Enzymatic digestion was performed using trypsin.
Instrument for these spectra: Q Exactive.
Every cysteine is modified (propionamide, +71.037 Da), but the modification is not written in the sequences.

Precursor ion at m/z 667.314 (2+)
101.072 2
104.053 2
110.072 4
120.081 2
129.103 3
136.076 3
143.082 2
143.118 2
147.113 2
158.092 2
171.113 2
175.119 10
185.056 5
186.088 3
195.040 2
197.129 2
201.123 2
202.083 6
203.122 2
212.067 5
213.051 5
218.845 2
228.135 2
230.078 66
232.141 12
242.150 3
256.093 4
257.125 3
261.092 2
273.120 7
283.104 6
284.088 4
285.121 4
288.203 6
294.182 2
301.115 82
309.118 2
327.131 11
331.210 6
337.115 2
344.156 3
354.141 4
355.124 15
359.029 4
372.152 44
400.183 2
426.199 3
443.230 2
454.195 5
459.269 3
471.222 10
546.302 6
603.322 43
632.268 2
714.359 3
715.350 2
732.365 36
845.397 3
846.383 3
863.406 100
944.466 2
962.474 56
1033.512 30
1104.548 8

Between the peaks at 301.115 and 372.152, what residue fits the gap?
The gap is 71.037, which matches alanine (A), residue mass 71.037.

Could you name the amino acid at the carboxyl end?
Residue: arginine (R).

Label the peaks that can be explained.
Q immonium	101.072
M immonium	104.053
internal AA	143.082
internal AV-CO	143.118
y1-NH3	158.092
internal AV	171.113
y1	175.119
internal NA	186.088
a2	202.083
b2-H2O	212.067
b2-NH3	213.051
internal QV	228.135
b2	230.078
y2	232.141
internal AAV	242.150
internal NAA	257.125
internal ME	261.092
a3	273.120
b3-H2O	283.104
b3-NH3	284.088
b3	301.115
y3	331.210
a4	344.156
b4-H2O	354.141
b4-NH3	355.124
b4	372.152
b5-NH3	454.195
y4	459.269
b5	471.222
y5	546.302
y6	603.322
y7-H2O	714.359
y7	732.365
y8-H2O	845.397
y8-NH3	846.383
y8	863.406
y9-H2O	944.466
y9	962.474
y10	1033.512
y11	1104.548

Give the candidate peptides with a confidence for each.
DNAAVMEGSQVGR
Estimated confidence: very strong
Also possible: none close